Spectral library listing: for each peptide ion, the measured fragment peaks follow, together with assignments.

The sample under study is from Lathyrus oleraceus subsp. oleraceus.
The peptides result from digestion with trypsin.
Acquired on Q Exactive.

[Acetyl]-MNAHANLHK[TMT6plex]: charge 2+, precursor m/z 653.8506
110.072 100 Imm-H
131.798 3
134.480 3
136.076 6
136.380 3
144.039 3
146.063 9 a1+
158.093 5
173.149 7
174.058 20 b1+
175.119 5
181.109 15
186.087 7
196.722 4
201.667 4
209.103 16
216.147 5
225.610 6
230.170 68 cleaved tag
250.685 6
253.252 100
255.251 71
256.599 5
257.259 71
259.268 68
270.885 6
286.988 6
288.101 44 b2+
322.127 6
359.138 15 b3+
375.375 6
376.276 54 y1+
394.183 8 internal NAHA
444.601 6
468.202 14 a4+
487.309 7
496.198 28 b4+
513.335 42 y2+
567.238 12 b5+
626.419 13 y3+
740.463 12 y4+
811.500 23 y5+
885.206 10
1013.351 16
1217.131 13
How sure: 0.99

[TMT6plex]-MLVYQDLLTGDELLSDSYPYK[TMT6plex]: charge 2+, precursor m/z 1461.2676
132.491 2
132.966 2
136.076 7 Imm-Y
147.397 2
149.573 2
173.149 6
175.156 5
179.909 2
186.153 3
188.160 4
193.410 3
199.745 2
214.673 2
226.245 3
226.783 3
230.170 88 cleaved tag
233.128 4
245.077 4 internal DE
253.247 84
255.253 85
257.259 39
259.269 33
274.103 6 internal TGD
305.005 3
333.216 25 a1+
340.149 3
361.210 78 b1+
375.186 3
376.276 39 y1+
387.187 4 internal LTGD
407.155 10 internal YQD
446.299 9 a2+
474.294 100 b2+
539.339 15 y2+
545.369 16 a3+
573.363 70 b3+
636.392 92 y3+
735.423 5
736.425 22 b4+
753.450 8
799.455 8 y4+
864.482 9 b5+
864.579 7
886.487 6 y5+
979.513 60 b6+
1092.598 15 b7+
1176.831 7
1776.340 8
How sure: 0.99

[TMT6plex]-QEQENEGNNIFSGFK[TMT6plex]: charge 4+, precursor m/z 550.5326
120.081 100 Imm-F
145.061 3 internal SG
169.061 5
172.072 7 internal GN
173.150 3
177.102 7
181.061 3
184.072 4
188.160 3
195.077 2
199.071 3
200.139 4
207.113 4 internal FS-CO
212.067 9
217.097 3 internal FS-H2O
226.082 11 internal EN-H2O
229.093 5 internal NN
230.170 43 cleaved tag
235.108 3 internal FS
238.082 5
240.098 3
241.082 7
244.093 8 internal EN
247.197 3
253.247 41
255.258 47
257.262 44
259.267 42
266.077 2
269.088 10
274.118 3
280.129 3
282.120 2
283.104 6 internal NEG-H2O
286.115 6 internal GNN
301.114 3 internal NEG
313.207 4
330.234 13 a1+
334.114 4
337.114 2
337.150 3
338.097 2
341.202 3
349.114 3
351.312 4
352.125 2
358.228 47 b1+
376.275 68 y1+
380.120 9
397.146 3
398.130 3
415.157 2 internal NEGN
424.239 9
431.188 3
459.276 13 a2+
469.261 3 b2-H2O+
470.243 3 b2-NH3+
486.293 2
487.271 56 b2+
495.146 2
504.298 26
512.173 2
523.344 33 y2+
535.271 4
580.365 43 y3+
587.334 12 a3+
597.319 3 b3-H2O+
615.329 53 b3+
649.386 4 y4-H2O+
667.397 70 y4+
677.381 3
699.350 2
716.376 14 a4+
726.361 3 b4-H2O+
727.347 5 b4-NH3+
743.321 3
744.371 44 b4+
761.398 4
796.454 9 y5-H2O+
814.464 37 y5+
830.419 4 a5+
840.403 2 b5-H2O+
841.388 8 b5-NH3+
858.414 26 b5+
899.368 2
959.462 6 a6+
969.446 4 b6-H2O+
970.432 3 b6-NH3+
987.457 26 b6+
1009.446 3
1027.453 9 b7-NH3+
1044.478 10 b7+
1123.485 3
1140.510 7 b8-H2O+
1141.498 4 b8-NH3+
1157.532 8
1220.499 4
1238.514 7
1255.539 8 b9-NH3+
1272.565 8 b9+
How sure: 0.99

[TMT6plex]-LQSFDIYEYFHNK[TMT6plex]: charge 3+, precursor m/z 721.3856
110.072 26 Imm-H
119.049 3
120.081 18 Imm-F
136.076 51 Imm-Y
155.082 5
158.092 1
169.134 5
173.150 3
175.119 5
186.153 2
188.160 3
197.128 2
201.123 2
207.088 1
229.127 2
229.167 2
230.170 59 cleaved tag
235.082 1
235.108 2 internal SF
249.160 2
252.109 4 internal HN
253.249 50
254.150 2
255.254 45
257.139 2 internal FH-CO
257.261 40
259.267 21
263.103 2 internal FD
265.118 4 internal YE-CO
268.108 2
270.120 2
272.172 4
283.144 2
285.135 6 internal FH
293.113 5 internal YE
313.244 1
315.259 10 a1+
343.254 19 b1+
350.135 4 internal SFD
358.264 2 y1-H2O+
376.275 31 y1+
379.166 1
386.260 5
442.322 1
456.338 3
471.313 16 b2+
473.292 6 y2-NH3+
489.359 10
490.319 45 y2+
499.344 2
508.210 3
530.350 4 a3+
531.249 1
540.336 3 b3-H2O+
556.366 4
558.343 11 b3+
585.382 5
602.444 3
609.258 4
610.351 2 y3-NH3+
626.282 2
627.377 37 y3+
669.447 2
677.419 4 a4+
689.476 6
705.413 5 b4+
709.321 3
737.316 17
738.468 3
748.454 2
751.454 2
756.486 3
760.512 6
769.463 2
774.445 10 y4+
819.433 2
820.440 100 b5+
850.399 8
854.554 1
858.485 10
882.548 4
885.628 3
905.529 4 a6+
933.525 32 b6+
937.509 5 y5+
978.459 5
987.530 2
1066.554 2 y6+
1068.593 3 a7+
1084.625 2
1096.588 11 b7+
1100.615 6
1197.641 2 a8+
1207.564 2
1213.704 2
1225.630 13 b8+
1270.719 2
1285.739 7
1287.739 7
1388.696 2 b9+
How sure: 0.99